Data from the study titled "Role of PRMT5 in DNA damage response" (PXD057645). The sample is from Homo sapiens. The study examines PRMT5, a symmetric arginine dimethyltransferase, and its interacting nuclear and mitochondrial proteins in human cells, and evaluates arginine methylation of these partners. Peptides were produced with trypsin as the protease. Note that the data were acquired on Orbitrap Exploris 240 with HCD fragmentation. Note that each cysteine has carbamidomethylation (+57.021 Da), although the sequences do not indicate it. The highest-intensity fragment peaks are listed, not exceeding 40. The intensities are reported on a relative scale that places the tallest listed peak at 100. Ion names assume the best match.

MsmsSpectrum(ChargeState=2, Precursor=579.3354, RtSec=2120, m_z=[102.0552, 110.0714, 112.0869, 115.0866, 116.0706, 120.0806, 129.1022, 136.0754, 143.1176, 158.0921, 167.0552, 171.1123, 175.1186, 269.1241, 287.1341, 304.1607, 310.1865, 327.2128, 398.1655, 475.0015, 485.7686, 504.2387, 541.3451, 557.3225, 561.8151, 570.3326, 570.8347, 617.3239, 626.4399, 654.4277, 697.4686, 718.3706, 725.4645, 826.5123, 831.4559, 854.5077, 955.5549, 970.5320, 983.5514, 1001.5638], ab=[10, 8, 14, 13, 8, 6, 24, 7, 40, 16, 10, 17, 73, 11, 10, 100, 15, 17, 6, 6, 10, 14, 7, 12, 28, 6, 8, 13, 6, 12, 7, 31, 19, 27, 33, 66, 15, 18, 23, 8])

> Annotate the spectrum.
immonium E at 102.0552, immonium R-17 at 112.0869, a2 at 143.1176, y1-17 at 158.0921, b2 at 171.1123, y1 at 175.1186, y2-17 at 287.1341, y2 at 304.1607, b3-17 at 310.1865, b3 at 327.2128, y8-17^2+ at 485.7686, y4 at 504.2387, b5 at 541.3451, precursor-18^2+ at 570.3326, precursor-18^2+ iso1 at 570.8347, y5 at 617.3239, b6 at 654.4277, a7 at 697.4686, y6 at 718.3706, b7 at 725.4645, a8 at 826.5123, y7 at 831.4559, b8 at 854.5077, a9 at 955.5549, y8-17 at 970.5320, b9 at 983.5514

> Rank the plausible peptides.
GIRLTIAEER, probability 99%

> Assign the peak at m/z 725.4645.
m/z 725.4645, ion b7, the first 7 residues (GIRLTIA), charge 1+.

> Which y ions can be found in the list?
y1, y2, y4, y5, y6 and y7.

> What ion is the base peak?
The signal at m/z 304.1607 corresponds to y2, namely the last 2 residues (ER), charge 1+.